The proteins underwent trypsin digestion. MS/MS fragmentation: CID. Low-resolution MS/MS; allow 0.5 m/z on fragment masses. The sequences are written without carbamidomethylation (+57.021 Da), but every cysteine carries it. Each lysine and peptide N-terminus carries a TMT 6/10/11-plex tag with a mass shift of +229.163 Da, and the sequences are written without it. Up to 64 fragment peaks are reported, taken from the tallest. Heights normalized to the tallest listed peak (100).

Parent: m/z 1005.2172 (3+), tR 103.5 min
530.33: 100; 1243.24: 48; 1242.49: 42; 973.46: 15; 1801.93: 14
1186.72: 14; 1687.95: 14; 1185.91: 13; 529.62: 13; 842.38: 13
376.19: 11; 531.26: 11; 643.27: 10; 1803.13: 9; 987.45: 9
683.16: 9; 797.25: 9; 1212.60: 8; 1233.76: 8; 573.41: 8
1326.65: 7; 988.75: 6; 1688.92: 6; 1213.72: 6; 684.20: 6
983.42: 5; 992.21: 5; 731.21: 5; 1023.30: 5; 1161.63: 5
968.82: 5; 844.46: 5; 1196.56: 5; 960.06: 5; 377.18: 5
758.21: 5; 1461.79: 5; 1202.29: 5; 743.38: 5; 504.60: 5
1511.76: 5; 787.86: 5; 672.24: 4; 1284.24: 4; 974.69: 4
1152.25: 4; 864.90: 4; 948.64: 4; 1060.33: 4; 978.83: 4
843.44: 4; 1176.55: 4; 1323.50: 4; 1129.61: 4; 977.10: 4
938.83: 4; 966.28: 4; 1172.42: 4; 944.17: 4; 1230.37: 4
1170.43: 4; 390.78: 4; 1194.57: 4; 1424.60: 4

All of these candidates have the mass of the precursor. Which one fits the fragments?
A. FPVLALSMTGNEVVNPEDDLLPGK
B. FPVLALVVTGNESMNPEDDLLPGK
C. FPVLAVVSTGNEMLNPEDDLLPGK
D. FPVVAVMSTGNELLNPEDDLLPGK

D. The number of matched b and y ions is 9 for A, 11 for B, 9 for C and 17 for D.

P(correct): 0.99
Ions assigned:
376.19 y1
530.33 y3
531.26 y3 13C
573.41 b3
643.27 y4
672.24 b4
743.38 b5
787.86 b13^2
842.38 b6
843.44 b6 13C
844.46 b14^2
973.46 b7
1129.61 b19^2
1161.63 b9
1185.91 b20^2
1194.57 y9-H2O
1212.60 y9
1213.72 y9 13C
1233.76 b21-H2O^2
1242.49 b21^2
1326.65 y10
1461.79 b12
1687.95 b14
1688.92 b14 13C
1801.93 b15
1803.13 b15 13C